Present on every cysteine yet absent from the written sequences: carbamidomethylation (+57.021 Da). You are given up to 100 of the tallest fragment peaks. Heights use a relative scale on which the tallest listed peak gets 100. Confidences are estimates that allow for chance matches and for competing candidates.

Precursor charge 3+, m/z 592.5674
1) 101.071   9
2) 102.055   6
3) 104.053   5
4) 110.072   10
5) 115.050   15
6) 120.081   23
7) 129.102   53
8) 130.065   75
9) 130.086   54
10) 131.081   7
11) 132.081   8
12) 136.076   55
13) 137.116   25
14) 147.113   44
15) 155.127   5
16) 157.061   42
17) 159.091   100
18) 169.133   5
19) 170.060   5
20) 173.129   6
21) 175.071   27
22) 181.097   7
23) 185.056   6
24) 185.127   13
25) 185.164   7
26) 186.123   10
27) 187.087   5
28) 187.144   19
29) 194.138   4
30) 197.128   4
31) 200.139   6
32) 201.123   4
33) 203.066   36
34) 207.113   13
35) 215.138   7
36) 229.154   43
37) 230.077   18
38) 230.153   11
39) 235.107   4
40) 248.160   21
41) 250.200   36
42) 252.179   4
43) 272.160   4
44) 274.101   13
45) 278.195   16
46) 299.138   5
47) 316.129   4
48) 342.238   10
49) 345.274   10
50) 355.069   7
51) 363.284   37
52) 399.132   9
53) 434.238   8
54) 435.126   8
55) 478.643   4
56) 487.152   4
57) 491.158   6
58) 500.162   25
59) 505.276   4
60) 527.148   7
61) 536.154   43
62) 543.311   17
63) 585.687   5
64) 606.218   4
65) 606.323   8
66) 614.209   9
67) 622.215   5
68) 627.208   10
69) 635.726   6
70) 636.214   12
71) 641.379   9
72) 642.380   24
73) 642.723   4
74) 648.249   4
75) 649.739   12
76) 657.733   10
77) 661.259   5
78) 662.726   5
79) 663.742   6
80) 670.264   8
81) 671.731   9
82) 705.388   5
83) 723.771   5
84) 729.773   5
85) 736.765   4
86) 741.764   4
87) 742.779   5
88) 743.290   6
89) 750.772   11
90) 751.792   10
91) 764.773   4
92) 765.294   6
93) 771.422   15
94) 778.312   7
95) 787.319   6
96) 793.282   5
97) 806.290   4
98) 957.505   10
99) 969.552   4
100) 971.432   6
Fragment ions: 147.113 -> y1 +K, 248.160 -> y2 +T, 434.238 -> y3 +W, 505.276 -> y4 +A, 606.323 -> y5 +T, 705.388 -> y6 +V, 670.264 -> y11++, 751.792 -> y12++ +Y, 787.319 -> y13++ +A, 203.066 -> b2 +SD, 274.101 -> b3 +A, 129.102 -> y1-H2O, 130.086 -> y1-NH3, 230.153 -> y2-H2O, 661.259 -> y11-H2O++, 743.290 -> y12-NH3++, 778.312 -> y13-H2O++, 185.056 -> b2-H2O, 175.071 -> a2, 272.160 -> internal VTA, 136.076 -> imm. Y, 159.091 -> imm. W
ID: SDAYYCTGDVTAWTK + a calcium ion in place of two protons (+37.947 Da) (site open)
Conf.: fairly confident

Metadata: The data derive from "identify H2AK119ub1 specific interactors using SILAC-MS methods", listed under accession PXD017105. The sample analysed here came from Homo sapiens. Experimental condition: strain: HEK293T; material: nuclear extract pull-down; extract: mononucleosome pull-down, in-gel digest; bait: H2AK119ub1 mononucleosome and unmodified H2A mononucleosome mixed. Protease for the digest: trypsin. Instrument: Q Exactive (fragmentation by HCD).